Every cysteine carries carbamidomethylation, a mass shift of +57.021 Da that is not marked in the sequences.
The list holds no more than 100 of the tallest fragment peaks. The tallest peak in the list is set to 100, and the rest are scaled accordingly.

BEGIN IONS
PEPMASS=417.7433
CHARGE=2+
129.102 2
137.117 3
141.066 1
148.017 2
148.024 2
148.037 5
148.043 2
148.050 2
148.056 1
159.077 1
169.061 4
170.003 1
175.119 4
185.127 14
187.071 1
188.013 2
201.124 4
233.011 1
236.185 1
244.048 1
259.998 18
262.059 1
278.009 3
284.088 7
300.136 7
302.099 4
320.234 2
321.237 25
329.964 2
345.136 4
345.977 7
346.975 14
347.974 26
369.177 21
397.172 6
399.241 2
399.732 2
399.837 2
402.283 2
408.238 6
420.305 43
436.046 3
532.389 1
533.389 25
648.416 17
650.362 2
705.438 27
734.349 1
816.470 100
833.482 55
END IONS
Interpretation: EGDIVK[Label:13C(6)15N(2)]R[Label:13C(6)15N(4)]
Conf.: 0.99
Alternatives: none
Mods: a heavy SILAC label on K6 and a heavy SILAC label on R7
Elemental formula: C22[13C]12H61N5[15N]6O12
Source protein: ATP synthase F(1) complex subunit alpha, mitochondrial (ATP5F1A, P25705)
Protein's organism: Homo sapiens
Neutral mass: 833.472 Da
Residues the ladder does not order: none
What each peak is: 185.127 y1+ | 321.237 y2+ | 420.305 y3+ | 533.389 y4+ | 648.416 y5+ | 705.438 y6+ | 187.071 b2+ | 302.099 b3+ | 650.362 b6+ | 169.061 b2-H2O+ | 284.088 b3-H2O+ | 397.172 b4-H2O+ | 159.077 a2+

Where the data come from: The specimen is from Homo sapiens. Sample details: strain: Jurkat T cells with heavy-labelled Raji B cells; material: PD-1-OST affinity-purified complexes from cell lysate; extract: Strep-Tactin affinity purification. For digestion, trypsin was used. Run on Orbitrap Fusion Lumos. Peaks come from MaxQuant's processed lists, in which most multiply charged fragments are given as 1+.